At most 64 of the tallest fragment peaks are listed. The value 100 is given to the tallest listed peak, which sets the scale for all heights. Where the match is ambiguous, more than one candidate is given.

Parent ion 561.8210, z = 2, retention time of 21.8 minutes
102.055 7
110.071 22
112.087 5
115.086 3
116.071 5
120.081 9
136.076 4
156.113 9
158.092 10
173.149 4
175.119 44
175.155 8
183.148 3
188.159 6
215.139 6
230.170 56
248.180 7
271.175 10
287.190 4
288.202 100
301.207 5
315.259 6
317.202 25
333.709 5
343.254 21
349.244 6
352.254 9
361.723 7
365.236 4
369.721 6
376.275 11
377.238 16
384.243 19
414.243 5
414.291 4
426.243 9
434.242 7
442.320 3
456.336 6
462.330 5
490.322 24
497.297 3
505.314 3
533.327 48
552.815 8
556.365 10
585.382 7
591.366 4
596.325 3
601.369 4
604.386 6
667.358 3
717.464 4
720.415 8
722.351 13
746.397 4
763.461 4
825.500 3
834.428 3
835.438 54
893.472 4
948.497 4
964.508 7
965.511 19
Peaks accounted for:
y1	175.12
y2	288.20
b1	317.20
b4	722.35
b5	835.44
y1-NH3	158.09
y2-NH3	271.18
parent-H2O²⁺	552.82
immonium E	102.06
immonium R-NH3	112.09
immonium F	120.08
intact tag	230.17
Potential peptides: {"[+229.1629]-SEFEILR": 0.95}
Modified residues: a TMT 6/10/11-plex tag on the N-terminus; Elemental formula: C48[13C]4H84N11[15N]O15; Calculated monoisotopic mass: 1121.6284 Da; Precursor error: -0.8 ppm; Bond coverage: 4 of 6; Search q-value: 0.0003; Taxon: Qipengyuania flava; Neutral mass: 1121.627 Da

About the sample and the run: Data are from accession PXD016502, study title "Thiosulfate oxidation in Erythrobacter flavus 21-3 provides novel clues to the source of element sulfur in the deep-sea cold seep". Biological source: Qipengyuania flava. The proteins had been digested by trypsin. Setup: Q Exactive Plus, HCD.